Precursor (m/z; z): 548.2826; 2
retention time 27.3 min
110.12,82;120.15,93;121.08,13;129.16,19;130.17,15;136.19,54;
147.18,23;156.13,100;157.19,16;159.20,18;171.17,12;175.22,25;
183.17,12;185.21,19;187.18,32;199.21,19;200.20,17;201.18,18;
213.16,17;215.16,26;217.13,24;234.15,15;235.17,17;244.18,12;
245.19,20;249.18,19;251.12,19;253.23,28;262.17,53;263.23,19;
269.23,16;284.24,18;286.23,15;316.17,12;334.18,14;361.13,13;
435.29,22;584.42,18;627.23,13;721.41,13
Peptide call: FNIHDVTLH (0.99)
Mods: none | Molecular formula: C50H74N14O14 | Explained intensity: 37% | Bonds covered: 6 of 8 | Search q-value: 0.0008 | Protein match: Translation elongation factor 2 isoform X1 (409167, A0A7M7IFF9) | Residues: 688-696 | Taxon: Apis mellifera | Observed mass: 1094.551 Da | Residues whose order the peaks leave open: F1-N2, V6-T7
Ions assigned:
156.13	y1
110.12	imm H
262.17	b2
245.19	b2-NH3
251.12	y2-H2O
584.42	y5
235.17	y4++
269.23	y2
234.15	a2
627.23	b5
721.41	y6
244.18	b2-H2O

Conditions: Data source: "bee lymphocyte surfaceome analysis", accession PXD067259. The sample comes from Apis mellifera. Recorded for this sample: material: hemocytes; extract: cell-surface tryptic shaving peptides. Protein digestion was performed with trypsin. Spectra were acquired by HCD fragmentation; the instrument was Orbitrap Exploris 240. Fragment m/z values are accurate only to about 0.5.